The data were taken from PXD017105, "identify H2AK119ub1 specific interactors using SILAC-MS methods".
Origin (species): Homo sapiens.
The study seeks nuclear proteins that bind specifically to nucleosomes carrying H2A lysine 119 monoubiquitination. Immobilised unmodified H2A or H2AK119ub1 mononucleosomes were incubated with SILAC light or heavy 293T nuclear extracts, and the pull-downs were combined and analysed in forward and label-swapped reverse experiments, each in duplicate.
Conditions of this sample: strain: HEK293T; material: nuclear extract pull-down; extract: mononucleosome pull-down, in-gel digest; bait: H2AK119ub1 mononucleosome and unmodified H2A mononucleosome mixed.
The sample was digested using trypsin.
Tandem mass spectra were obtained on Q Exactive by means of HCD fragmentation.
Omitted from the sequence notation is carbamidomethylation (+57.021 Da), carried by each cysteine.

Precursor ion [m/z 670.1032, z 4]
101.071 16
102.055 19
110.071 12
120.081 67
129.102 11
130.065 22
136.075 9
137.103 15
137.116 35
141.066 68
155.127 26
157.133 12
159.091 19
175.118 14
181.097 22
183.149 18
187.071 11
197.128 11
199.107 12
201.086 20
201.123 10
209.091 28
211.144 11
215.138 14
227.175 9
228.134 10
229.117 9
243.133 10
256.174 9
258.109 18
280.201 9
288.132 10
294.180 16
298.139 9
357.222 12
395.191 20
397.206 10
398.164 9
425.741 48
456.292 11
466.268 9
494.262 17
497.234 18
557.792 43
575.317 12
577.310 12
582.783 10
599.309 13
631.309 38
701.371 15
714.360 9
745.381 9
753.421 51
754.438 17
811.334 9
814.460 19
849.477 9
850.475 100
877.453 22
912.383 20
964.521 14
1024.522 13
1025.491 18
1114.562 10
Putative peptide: EPLPPIQQHIWNM[Oxidation]LNPPAEVTTK[Label:13C(6)15N(2)] (70%); or EPLPPIQQHIW[Oxidation]NMLNPPAEVTTK[Label:13C(6)15N(2)] (15%); or anything else (15%)
The site of the modification is ambiguous.
Source protein: X-ray repair cross-complementing protein 5 (XRCC5, P13010) | Location: 503-525 | Organism: Homo sapiens
Ion assignments (best match): 155.127 y1 | 256.174 y2 | 357.222 y3 | 456.292 y4 | 753.421 y7 | 850.475 y8 | 425.741 y8(2+) | 964.521 y9 | 137.116 y1-H2O | 209.091 b2-H2O | 102.055 a1 | 199.107 a2 | 298.139 int. PAE | 395.191 int. PPAE | 397.206 int. PAEV | 494.262 int. PPAEV | 701.371 int. PPIQQH | 101.071 imm. Q | 110.071 imm. H | 159.091 imm. W